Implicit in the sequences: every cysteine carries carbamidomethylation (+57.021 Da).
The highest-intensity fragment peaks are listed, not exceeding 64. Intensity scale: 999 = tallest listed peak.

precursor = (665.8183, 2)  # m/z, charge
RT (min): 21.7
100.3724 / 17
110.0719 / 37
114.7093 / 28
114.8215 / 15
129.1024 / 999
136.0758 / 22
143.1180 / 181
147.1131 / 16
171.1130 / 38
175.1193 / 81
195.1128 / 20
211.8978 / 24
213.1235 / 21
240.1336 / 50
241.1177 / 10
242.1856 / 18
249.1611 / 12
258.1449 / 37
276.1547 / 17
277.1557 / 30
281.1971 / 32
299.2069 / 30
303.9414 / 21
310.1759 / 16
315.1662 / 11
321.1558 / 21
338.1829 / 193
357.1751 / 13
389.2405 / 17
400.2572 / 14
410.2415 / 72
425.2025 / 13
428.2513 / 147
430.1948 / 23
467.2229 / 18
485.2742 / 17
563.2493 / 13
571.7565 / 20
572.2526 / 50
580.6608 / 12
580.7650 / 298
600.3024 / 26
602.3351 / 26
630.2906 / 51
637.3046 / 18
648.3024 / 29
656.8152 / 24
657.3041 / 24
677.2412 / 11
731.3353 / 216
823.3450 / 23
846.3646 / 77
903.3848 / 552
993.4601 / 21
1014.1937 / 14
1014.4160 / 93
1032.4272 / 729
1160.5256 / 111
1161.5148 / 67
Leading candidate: GLKEGDTYEYR 0.99
Modified residues: none
Formula: C58H87N15O21
Theoretical neutral mass: 1329.6201 Da
Cleavages seen: 10 of 10
Taxon: Mus musculus
Observed mass: 1329.622 Da
Marked peaks:
y1 +R: 175.1193
y2 +Y: 338.1829
y3 +E: 467.2229
y4 +Y: 630.2906
y5 +T: 731.3353
y6 +D: 846.3646
y7 +G: 903.3848
y8 +E: 1032.4272
y9 +K: 1160.5256
y9^2+: 580.7650
y10^2+ +L: 637.3046
b2 +GL: 171.1130
b3 +K: 299.2069
b4 +E: 428.2513
b5 +G: 485.2742
b6 +D: 600.3024
b9 +TYE: 993.4601
y2-NH3: 321.1558
y8-H2O: 1014.4160
y9-H2O^2+: 571.7565
y9-NH3^2+: 572.2526
b3-H2O: 281.1971
b4-H2O: 410.2415
a2: 143.1180
a4: 400.2572
precursor-H2O^2+: 656.8152
precursor-NH3^2+: 657.3041
KE-H2O internal: 240.1336
LK internal: 242.1856
KE internal: 258.1449
KEG internal: 315.1662
KEGD internal: 430.1948
Imm-Y: 136.0758

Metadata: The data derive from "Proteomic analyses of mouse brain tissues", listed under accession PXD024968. Species of origin: Mus musculus. Tissue proteins run briefly into an SDS-PAGE gel, single band excised, trypsin digested; label-free shotgun LC-MS/MS on a Q Exactive HF; Mascot search against mouse SwissProt. The digestion used trypsin. Recorded with HCD fragmentation (instrument: Q Exactive HF).